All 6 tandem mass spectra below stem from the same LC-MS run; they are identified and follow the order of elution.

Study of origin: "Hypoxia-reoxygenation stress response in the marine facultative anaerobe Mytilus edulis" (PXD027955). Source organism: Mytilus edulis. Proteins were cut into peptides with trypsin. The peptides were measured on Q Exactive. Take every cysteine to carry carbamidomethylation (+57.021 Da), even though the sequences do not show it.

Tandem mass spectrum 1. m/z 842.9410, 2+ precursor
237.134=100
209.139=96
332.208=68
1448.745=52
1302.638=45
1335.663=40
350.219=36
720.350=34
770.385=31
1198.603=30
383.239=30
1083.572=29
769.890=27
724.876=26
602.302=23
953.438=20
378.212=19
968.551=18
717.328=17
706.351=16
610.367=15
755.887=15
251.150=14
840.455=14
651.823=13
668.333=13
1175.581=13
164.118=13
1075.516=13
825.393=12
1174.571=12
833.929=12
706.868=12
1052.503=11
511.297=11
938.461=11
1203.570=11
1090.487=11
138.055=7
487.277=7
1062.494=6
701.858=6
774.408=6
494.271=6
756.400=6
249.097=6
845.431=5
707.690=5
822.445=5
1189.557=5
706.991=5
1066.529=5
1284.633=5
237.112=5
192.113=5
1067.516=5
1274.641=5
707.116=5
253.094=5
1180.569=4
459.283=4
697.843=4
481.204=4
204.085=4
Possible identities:
1. HVLHDDKTEVQHVK: firm
Elemental formula: C73H117N23O23
Calculated monoisotopic mass: 1683.8693 Da
Precursor mass error: -1.1 ppm
Residues the ladder does not order: T8-E9
Fragment matches:
237.134=100 (b2)
209.139=96 (a2)
332.208=68 (b3-H2O)
1448.745=52 (y12)
1302.638=45 (b11)
1335.663=40 (y11)
350.219=36 (b3)
720.350=34 (b12++)
770.385=31 (b13++ isotope)
1198.603=30 (y10)
383.239=30 (y3)
1083.572=29 (y9)
769.890=27 (b13++)
724.876=26 (y12++)
602.302=23 (b5)
953.438=20 (n/a)
378.212=19 (n/a)
968.551=18 (y8)
717.328=17 (b6)
706.351=16 (n/a)
610.367=15 (y5)
755.887=15 (n/a)
251.150=14 (LH internal)
840.455=14 (y7)
651.823=13 (b11++)
668.333=13 (y11++)
1175.581=13 (b10 isotope)
164.118=13 (n/a)
1075.516=13 (b9)
825.393=12 (n/a)
1174.571=12 (b10)
833.929=12 (parent-H2O++)
706.868=12 (n/a)
1052.503=11 (n/a)
511.297=11 (y4)
938.461=11 (n/a)
1203.570=11 (n/a)
1090.487=11 (n/a)
138.055=7 (n/a)
487.277=7 (b4)
1062.494=6 (n/a)
701.858=6 (n/a)
774.408=6 (y13++)
494.271=6 (y4-NH3)
756.400=6 (n/a)
249.097=6 (n/a)
845.431=5 (b7)
707.690=5 (n/a)
822.445=5 (y7-H2O)
1189.557=5 (n/a)
706.991=5 (n/a)
1066.529=5 (n/a)
1284.633=5 (b11-H2O)
237.112=5 (n/a)
192.113=5 (n/a)
1067.516=5 (n/a)
1274.641=5 (a11)
707.116=5 (n/a)
253.094=5 (HD internal)
1180.569=4 (n/a)
459.283=4 (a4)
697.843=4 (n/a)
481.204=4 (LHDD internal)
204.085=4 (n/a)

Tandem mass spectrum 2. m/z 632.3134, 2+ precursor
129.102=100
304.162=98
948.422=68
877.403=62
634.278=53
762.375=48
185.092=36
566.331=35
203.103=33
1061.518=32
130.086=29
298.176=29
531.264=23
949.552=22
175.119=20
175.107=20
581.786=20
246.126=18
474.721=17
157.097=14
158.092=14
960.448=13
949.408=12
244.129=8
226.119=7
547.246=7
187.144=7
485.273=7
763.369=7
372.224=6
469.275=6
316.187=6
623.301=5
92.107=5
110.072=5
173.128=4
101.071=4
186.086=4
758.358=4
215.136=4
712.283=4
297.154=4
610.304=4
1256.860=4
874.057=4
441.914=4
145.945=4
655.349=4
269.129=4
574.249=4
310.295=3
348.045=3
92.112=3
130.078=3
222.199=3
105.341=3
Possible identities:
1. TTLADKSQDER: firm
Elemental formula: C50H86N16O22
Calculated monoisotopic mass: 1262.6103 Da
Precursor mass error: +1.6 ppm
Residues the ladder does not order: Q8-D9
Fragment matches:
129.102=100 (n/a)
304.162=98 (y2)
948.422=68 (n/a)
877.403=62 (y7)
634.278=53 (y5)
762.375=48 (y6)
185.092=36 (b2-H2O)
566.331=35 (n/a)
203.103=33 (b2)
1061.518=32 (y9)
130.086=29 (n/a)
298.176=29 (b3-H2O)
531.264=23 (y9++)
949.552=22 (n/a)
175.119=20 (y1)
175.107=20 (a2)
581.786=20 (y10++)
246.126=18 (n/a)
474.721=17 (y8++)
157.097=14 (n/a)
158.092=14 (y1-NH3)
960.448=13 (b9)
949.408=12 (n/a)
244.129=8 (DK internal)
226.119=7 (n/a)
547.246=7 (y4)
187.144=7 (n/a)
485.273=7 (n/a)
763.369=7 (n/a)
372.224=6 (n/a)
469.275=6 (n/a)
316.187=6 (b3)
623.301=5 (parent-H2O++)
92.107=5 (n/a)
110.072=5 (n/a)
173.128=4 (n/a)
101.071=4 (immonium Q)
186.086=4 (n/a)
758.358=4 (n/a)
215.136=4 (n/a)
712.283=4 (n/a)
297.154=4 (n/a)
610.304=4 (n/a)
1256.860=4 (n/a)
874.057=4 (n/a)
441.914=4 (n/a)
145.945=4 (n/a)
655.349=4 (n/a)
269.129=4 (n/a)
574.249=4 (n/a)
310.295=3 (n/a)
348.045=3 (n/a)
92.112=3 (n/a)
130.078=3 (n/a)
222.199=3 (n/a)
105.341=3 (n/a)

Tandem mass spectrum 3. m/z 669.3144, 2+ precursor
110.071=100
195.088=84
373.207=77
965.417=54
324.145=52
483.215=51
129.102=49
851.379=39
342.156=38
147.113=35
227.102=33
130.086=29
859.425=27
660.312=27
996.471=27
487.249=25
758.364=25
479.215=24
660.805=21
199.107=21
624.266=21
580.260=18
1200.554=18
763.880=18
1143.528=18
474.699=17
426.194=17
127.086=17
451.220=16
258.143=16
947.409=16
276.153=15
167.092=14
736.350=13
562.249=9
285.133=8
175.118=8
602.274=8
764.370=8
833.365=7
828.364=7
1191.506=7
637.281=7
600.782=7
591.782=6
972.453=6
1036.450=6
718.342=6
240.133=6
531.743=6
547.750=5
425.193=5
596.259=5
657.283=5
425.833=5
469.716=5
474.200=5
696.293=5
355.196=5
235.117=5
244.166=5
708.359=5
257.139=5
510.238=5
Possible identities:
1. HGFHTGVDNPEK: firm
Elemental formula: C58H84N18O19
Calculated monoisotopic mass: 1336.6160 Da
Precursor mass error: -1.3 ppm
Residues the ladder does not order: none
Fragment matches:
110.071=100 (immonium H)
195.088=84 (b2)
373.207=77 (y3)
965.417=54 (b9)
324.145=52 (b3-H2O)
483.215=51 (b9++)
129.102=49 (y1-H2O)
851.379=39 (b8)
342.156=38 (b3)
147.113=35 (y1)
227.102=33 (PE internal)
130.086=29 (y1-NH3)
859.425=27 (y8)
660.312=27 (parent-H2O++)
996.471=27 (y9)
487.249=25 (y4)
758.364=25 (y7)
479.215=24 (b4)
660.805=21 (parent-NH3++)
199.107=21 (PE-CO internal)
624.266=21 (n/a)
580.260=18 (b5)
1200.554=18 (y11)
763.880=18 (n/a)
1143.528=18 (y10)
474.699=17 (b9-NH3++)
426.194=17 (b8++)
127.086=17 (n/a)
451.220=16 (a4)
258.143=16 (y2-H2O)
947.409=16 (b9-H2O)
276.153=15 (y2)
167.092=14 (a2)
736.350=13 (b7)
562.249=9 (b5-H2O)
285.133=8 (FH internal)
175.118=8 (n/a)
602.274=8 (y5)
764.370=8 (n/a)
833.365=7 (b8-H2O)
828.364=7 (n/a)
1191.506=7 (b11)
637.281=7 (b6)
600.782=7 (y11++)
591.782=6 (y11-H2O++)
972.453=6 (n/a)
1036.450=6 (n/a)
718.342=6 (b7-H2O)
240.133=6 (n/a)
531.743=6 (b10++)
547.750=5 (n/a)
425.193=5 (n/a)
596.259=5 (b11++)
657.283=5 (n/a)
425.833=5 (n/a)
469.716=5 (n/a)
474.200=5 (b9-H2O++)
696.293=5 (n/a)
355.196=5 (y3-H2O)
235.117=5 (n/a)
244.166=5 (n/a)
708.359=5 (a7)
257.139=5 (FH-CO internal)
510.238=5 (n/a)

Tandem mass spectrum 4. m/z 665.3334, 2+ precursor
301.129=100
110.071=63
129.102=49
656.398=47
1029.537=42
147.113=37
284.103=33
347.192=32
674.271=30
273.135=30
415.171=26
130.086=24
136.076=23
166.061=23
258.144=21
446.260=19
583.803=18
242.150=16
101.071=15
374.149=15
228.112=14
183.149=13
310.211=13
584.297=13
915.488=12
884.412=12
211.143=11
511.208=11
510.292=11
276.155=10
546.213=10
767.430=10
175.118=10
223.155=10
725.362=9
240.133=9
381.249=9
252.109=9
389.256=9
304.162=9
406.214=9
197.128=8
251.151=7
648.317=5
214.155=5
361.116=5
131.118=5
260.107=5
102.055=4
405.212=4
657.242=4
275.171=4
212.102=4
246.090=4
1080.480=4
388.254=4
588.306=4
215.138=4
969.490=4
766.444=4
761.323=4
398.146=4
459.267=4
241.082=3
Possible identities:
1. LQEQLADQQEK: good
Elemental formula: C55H92N16O22
Calculated monoisotopic mass: 1328.6572 Da
Precursor mass error: -3.7 ppm
Residues the ladder does not order: L1-Q2, E3-Q9
Fragment matches:
301.129=100 (n/a)
110.071=63 (n/a)
129.102=49 (y1-H2O)
656.398=47 (n/a)
1029.537=42 (n/a)
147.113=37 (y1)
284.103=33 (n/a)
347.192=32 (n/a)
674.271=30 (n/a)
273.135=30 (n/a)
415.171=26 (n/a)
130.086=24 (y1-NH3)
136.076=23 (n/a)
166.061=23 (n/a)
258.144=21 (y2-H2O)
446.260=19 (n/a)
583.803=18 (n/a)
242.150=16 (b2)
101.071=15 (immonium Q)
374.149=15 (n/a)
228.112=14 (n/a)
183.149=13 (n/a)
310.211=13 (n/a)
584.297=13 (n/a)
915.488=12 (n/a)
884.412=12 (n/a)
211.143=11 (n/a)
511.208=11 (n/a)
510.292=11 (n/a)
276.155=10 (y2)
546.213=10 (n/a)
767.430=10 (n/a)
175.118=10 (n/a)
223.155=10 (n/a)
725.362=9 (n/a)
240.133=9 (n/a)
381.249=9 (n/a)
252.109=9 (n/a)
389.256=9 (n/a)
304.162=9 (n/a)
406.214=9 (n/a)
197.128=8 (n/a)
251.151=7 (n/a)
648.317=5 (n/a)
214.155=5 (a2)
361.116=5 (n/a)
131.118=5 (n/a)
260.107=5 (n/a)
102.055=4 (immonium E)
405.212=4 (n/a)
657.242=4 (n/a)
275.171=4 (n/a)
212.102=4 (n/a)
246.090=4 (n/a)
1080.480=4 (n/a)
388.254=4 (n/a)
588.306=4 (n/a)
215.138=4 (n/a)
969.490=4 (n/a)
766.444=4 (n/a)
761.323=4 (n/a)
398.146=4 (n/a)
459.267=4 (n/a)
241.082=3 (n/a)

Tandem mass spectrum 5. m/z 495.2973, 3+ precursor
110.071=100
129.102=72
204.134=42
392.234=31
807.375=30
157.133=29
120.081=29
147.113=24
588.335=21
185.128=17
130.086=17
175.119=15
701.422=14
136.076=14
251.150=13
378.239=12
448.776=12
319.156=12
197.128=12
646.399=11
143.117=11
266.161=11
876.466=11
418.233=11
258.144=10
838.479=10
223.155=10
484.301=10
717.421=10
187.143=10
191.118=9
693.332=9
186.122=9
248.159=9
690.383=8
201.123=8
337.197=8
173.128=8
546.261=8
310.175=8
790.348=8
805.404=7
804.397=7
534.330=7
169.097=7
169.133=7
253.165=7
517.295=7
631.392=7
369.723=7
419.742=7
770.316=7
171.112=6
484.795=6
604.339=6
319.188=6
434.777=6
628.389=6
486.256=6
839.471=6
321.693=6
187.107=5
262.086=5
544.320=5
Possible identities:
1. HKAPVIHIAVVDGK: firm
Elemental formula: C68H114N20O17
Calculated monoisotopic mass: 1482.8671 Da
Precursor mass error: +2.0 ppm
Residues the ladder does not order: H1-K2, P4-I6
Fragment matches:
110.071=100 (immonium H)
129.102=72 (y1-H2O)
204.134=42 (y2)
392.234=31 (b7++)
807.375=30 (n/a)
157.133=29 (IA-CO internal)
120.081=29 (n/a)
147.113=24 (y1)
588.335=21 (y6)
185.128=17 (IA internal)
130.086=17 (y1-NH3)
175.119=15 (n/a)
701.422=14 (y7)
136.076=14 (n/a)
251.150=13 (IH internal)
378.239=12 (n/a)
448.776=12 (b8++)
319.156=12 (y3)
197.128=12 (PV internal)
646.399=11 (b6)
143.117=11 (AV-CO internal)
266.161=11 (b2)
876.466=11 (n/a)
418.233=11 (y4)
258.144=10 (n/a)
838.479=10 (y8)
223.155=10 (IH-CO internal)
484.301=10 (b9++)
717.421=10 (n/a)
187.143=10 (n/a)
191.118=9 (n/a)
693.332=9 (n/a)
186.122=9 (y2-H2O)
248.159=9 (n/a)
690.383=8 (n/a)
201.123=8 (n/a)
337.197=8 (b3)
173.128=8 (n/a)
546.261=8 (n/a)
310.175=8 (n/a)
790.348=8 (n/a)
805.404=7 (n/a)
804.397=7 (n/a)
534.330=7 (n/a)
169.097=7 (AP internal)
169.133=7 (PV-CO internal)
253.165=7 (n/a)
517.295=7 (y5)
631.392=7 (PVIHIA internal)
369.723=7 (n/a)
419.742=7 (y8++)
770.316=7 (n/a)
171.112=6 (AV internal)
484.795=6 (n/a)
604.339=6 (n/a)
319.188=6 (b3-H2O)
434.777=6 (n/a)
628.389=6 (b6-H2O)
486.256=6 (n/a)
839.471=6 (n/a)
321.693=6 (n/a)
187.107=5 (y2-NH3)
262.086=5 (n/a)
544.320=5 (n/a)

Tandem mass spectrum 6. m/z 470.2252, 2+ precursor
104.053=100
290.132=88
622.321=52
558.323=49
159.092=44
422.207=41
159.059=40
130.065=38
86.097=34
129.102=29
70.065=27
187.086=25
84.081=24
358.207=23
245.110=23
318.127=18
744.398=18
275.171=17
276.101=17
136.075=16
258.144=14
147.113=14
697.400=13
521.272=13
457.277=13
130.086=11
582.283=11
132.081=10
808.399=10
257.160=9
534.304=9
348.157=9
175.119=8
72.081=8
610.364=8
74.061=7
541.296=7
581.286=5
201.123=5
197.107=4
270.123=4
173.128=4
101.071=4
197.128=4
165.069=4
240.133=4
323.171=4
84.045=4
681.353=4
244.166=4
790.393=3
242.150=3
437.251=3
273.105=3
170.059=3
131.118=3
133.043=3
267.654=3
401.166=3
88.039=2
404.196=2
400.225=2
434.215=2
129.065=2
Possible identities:
1. MWTVM[Oxidation]QK: firm
Elemental formula: C41H66N10O11S2
Calculated monoisotopic mass: 938.4354 Da
Precursor mass error: +0.5 ppm
Residues the ladder does not order: none
Fragment matches:
104.053=100 (immonium M)
290.132=88 (a2)
622.321=52 (y5)
558.323=49 (y5-CH4SO)
159.092=44 (immonium W)
422.207=41 (y3)
159.059=40 (n/a)
130.065=38 (n/a)
86.097=34 (n/a)
129.102=29 (y1-H2O)
70.065=27 (n/a)
187.086=25 (n/a)
84.081=24 (immonium K-NH3)
358.207=23 (y3-CH4SO)
245.110=23 (n/a)
318.127=18 (b2)
744.398=18 (y6-CH4SO)
275.171=17 (y2)
276.101=17 (M[Oxidation]Q internal)
136.075=16 (n/a)
258.144=14 (y2-NH3)
147.113=14 (y1)
697.400=13 (n/a)
521.272=13 (y4)
457.277=13 (y4-CH4SO)
130.086=11 (y1-NH3)
582.283=11 (n/a)
132.081=10 (n/a)
808.399=10 (y6)
257.160=9 (y2-H2O)
534.304=9 (n/a)
348.157=9 (TVM[Oxidation] internal)
175.119=8 (n/a)
72.081=8 (immonium V)
610.364=8 (n/a)
74.061=7 (immonium T)
541.296=7 (n/a)
581.286=5 (n/a)
201.123=5 (TV internal)
197.107=4 (n/a)
270.123=4 (n/a)
173.128=4 (TV-CO internal)
101.071=4 (immonium Q)
197.128=4 (n/a)
165.069=4 (n/a)
240.133=4 (n/a)
323.171=4 (n/a)
84.045=4 (immonium Q-NH3)
681.353=4 (n/a)
244.166=4 (n/a)
790.393=3 (y6-H2O)
242.150=3 (n/a)
437.251=3 (n/a)
273.105=3 (n/a)
170.059=3 (n/a)
131.118=3 (n/a)
133.043=3 (n/a)
267.654=3 (n/a)
401.166=3 (b3-H2O)
88.039=2 (n/a)
404.196=2 (y3-H2O)
400.225=2 (n/a)
434.215=2 (n/a)
129.065=2 (n/a)